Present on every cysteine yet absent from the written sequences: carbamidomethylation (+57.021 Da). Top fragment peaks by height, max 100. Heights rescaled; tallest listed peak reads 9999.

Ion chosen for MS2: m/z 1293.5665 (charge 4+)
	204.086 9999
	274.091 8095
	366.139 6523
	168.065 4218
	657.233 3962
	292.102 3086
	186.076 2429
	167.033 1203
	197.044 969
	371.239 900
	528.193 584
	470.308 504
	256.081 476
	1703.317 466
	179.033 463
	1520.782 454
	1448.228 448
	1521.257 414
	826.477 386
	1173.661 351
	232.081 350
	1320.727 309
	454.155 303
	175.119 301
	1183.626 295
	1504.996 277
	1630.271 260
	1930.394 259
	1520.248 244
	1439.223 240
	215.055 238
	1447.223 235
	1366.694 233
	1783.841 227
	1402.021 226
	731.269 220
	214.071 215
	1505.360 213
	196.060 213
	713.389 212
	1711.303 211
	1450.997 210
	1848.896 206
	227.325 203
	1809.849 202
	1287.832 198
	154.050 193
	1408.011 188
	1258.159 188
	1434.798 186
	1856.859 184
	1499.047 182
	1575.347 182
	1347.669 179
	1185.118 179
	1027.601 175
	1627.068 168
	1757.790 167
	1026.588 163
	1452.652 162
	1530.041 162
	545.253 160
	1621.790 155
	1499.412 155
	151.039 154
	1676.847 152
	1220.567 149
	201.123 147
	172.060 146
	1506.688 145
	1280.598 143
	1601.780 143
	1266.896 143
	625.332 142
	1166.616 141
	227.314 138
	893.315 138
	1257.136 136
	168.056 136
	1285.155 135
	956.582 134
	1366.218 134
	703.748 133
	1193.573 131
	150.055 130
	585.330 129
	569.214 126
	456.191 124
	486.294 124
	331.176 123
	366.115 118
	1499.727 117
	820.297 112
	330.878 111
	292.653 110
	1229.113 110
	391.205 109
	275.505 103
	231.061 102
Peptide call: VSNQTLSLFFTVLQDVPVR with an N-glycan of about 3008 Da, composition not settled (confidence 0.90)
Peaks accounted for: 175.119 (y1), 371.239 (y3), 470.308 (y4), 585.330 (y5), 713.389 (y6), 826.477 (y7), 1026.588 (y9), 1173.661 (y10), 1320.727 (y11), 625.332 (b6-18), 1676.847 (b15-17), 168.065 (HexNAc-2H2O oxonium), 186.076 (HexNAc-H2O oxonium), 204.086 (HexNAc oxonium), 274.091 (NeuAc-H2O oxonium), 292.102 (NeuAc oxonium), 366.139 (HexHexNAc oxonium), 528.193 (Hex2HexNAc oxonium), 657.233 (HexHexNAcNeuAc oxonium), 1183.626 (Y1^2), 1447.223 (Y4^2), 201.123 (LS internal), 1027.601 (y9 iso1)

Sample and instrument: Conditions of this sample: material: plasma. The peptides come from proteins digested with trypsin. Fragmentation method: HCD.